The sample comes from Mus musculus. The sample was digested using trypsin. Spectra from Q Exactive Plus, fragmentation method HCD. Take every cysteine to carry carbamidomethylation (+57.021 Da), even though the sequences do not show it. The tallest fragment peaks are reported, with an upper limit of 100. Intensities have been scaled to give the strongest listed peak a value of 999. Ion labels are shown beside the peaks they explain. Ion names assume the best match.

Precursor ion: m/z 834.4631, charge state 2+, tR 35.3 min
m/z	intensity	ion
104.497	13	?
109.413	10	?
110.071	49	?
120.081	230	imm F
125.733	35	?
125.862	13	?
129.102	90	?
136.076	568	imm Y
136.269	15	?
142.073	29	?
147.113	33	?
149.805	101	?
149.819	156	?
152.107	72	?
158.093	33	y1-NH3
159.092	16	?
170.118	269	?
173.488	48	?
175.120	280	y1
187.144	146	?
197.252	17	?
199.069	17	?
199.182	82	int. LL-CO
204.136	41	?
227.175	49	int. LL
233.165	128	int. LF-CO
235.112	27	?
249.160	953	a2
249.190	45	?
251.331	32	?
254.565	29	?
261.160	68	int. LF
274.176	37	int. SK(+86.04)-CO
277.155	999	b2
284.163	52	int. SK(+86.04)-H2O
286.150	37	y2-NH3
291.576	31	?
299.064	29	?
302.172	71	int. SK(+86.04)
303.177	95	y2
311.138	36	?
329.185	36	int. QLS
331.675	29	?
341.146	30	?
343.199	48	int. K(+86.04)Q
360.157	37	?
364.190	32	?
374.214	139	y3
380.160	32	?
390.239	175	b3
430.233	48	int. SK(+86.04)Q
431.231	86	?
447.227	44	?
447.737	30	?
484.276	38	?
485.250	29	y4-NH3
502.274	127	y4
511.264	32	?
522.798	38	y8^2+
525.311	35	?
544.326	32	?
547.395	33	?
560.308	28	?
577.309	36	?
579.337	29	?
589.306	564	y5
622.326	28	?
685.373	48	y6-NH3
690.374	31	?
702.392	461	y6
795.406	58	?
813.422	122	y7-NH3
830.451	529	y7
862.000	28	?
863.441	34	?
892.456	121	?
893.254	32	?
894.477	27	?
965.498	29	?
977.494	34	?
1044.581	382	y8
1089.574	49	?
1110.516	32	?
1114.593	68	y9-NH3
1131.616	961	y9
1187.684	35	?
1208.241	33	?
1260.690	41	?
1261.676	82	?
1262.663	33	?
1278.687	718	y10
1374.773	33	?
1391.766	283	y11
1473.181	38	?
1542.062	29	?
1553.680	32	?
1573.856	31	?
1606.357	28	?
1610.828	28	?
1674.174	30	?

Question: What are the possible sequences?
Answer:
1. YLLFSK(+86.04)QLSQAQR: 90%